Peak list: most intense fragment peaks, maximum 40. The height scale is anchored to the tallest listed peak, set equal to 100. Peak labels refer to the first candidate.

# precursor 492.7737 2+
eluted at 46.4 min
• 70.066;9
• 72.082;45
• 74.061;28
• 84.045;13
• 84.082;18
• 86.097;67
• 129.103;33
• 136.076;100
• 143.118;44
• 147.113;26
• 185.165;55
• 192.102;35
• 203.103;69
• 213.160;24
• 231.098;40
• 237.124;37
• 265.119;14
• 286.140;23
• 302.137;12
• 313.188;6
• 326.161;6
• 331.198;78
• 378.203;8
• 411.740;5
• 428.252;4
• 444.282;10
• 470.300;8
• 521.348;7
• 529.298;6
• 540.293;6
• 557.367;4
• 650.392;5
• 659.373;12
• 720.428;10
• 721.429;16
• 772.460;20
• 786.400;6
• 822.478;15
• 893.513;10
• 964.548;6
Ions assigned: {"imm. Y": 136.076, "y3": 331.198, "imm. L/I": 86.097, "a2": 237.124, "y1-H2O": 129.103, "imm. T": 74.061, "y1": 147.113, "imm. K-NH3": 84.082, "b2": 265.119, "y4": 444.282, "y6": 720.428, "imm. P": 70.066, "TYL internal": 378.203, "y3-H2O": 313.188, "y5": 557.367}
ID: YTYLIPSK, 98%
Modifications: none
Elemental formula: C48H73N9O13
Error: +0.1 ppm
Matched intensity: 48%
Precursor neutral mass: 983.533 Da

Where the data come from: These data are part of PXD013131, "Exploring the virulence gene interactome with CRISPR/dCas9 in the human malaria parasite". Biological source: Plasmodium falciparum 3D7. Conditions of this sample: strain: 3D7. Proteolytic enzyme: trypsin. Spectra were recorded on Q Exactive HF-X using HCD fragmentation.